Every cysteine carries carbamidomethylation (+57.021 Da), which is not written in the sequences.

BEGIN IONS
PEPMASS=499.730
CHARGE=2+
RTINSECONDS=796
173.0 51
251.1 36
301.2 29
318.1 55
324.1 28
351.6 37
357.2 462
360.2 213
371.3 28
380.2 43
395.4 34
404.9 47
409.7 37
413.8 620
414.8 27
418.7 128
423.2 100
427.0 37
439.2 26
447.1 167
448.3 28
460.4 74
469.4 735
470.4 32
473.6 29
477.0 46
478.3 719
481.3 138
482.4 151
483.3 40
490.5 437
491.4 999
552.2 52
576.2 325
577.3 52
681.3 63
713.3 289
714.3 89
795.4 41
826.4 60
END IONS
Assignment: [+43.0058]-EIHEENGK
How sure: highly likely, 85%
Other possibilities: nothing close
Mods: carbamylation on the N-terminus | Calculated mass: 997.4465 Da | Intensity explained: 44% | Protein: Thioredoxin reductase (trxB, P80880) | Species: Bacillus subtilis | Observed mass: 997.445 Da
Fragment ions:
173.0,b1
301.2,y3-NH3
318.1,y3
357.2,y6²⁺
413.8,y7²⁺
423.2,b3
447.1,y4
448.3,y4 13C
490.5,prec-H2O²⁺
552.2,b4
576.2,y5
577.3,y5 13C
681.3,b5
713.3,y6
714.3,y6 13C
795.4,b6
826.4,y7

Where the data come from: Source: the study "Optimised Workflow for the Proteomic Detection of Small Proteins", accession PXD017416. Sample source (organism): Bacillus subtilis subsp. subtilis str. 168. The sample: strain: 168 trp+; material: cells; extract: Lys-C digest; method: LTQ Orbitrap Elite, CID. Fragmentation by CID. Low-resolution MS/MS; allow 0.5 m/z on fragment masses.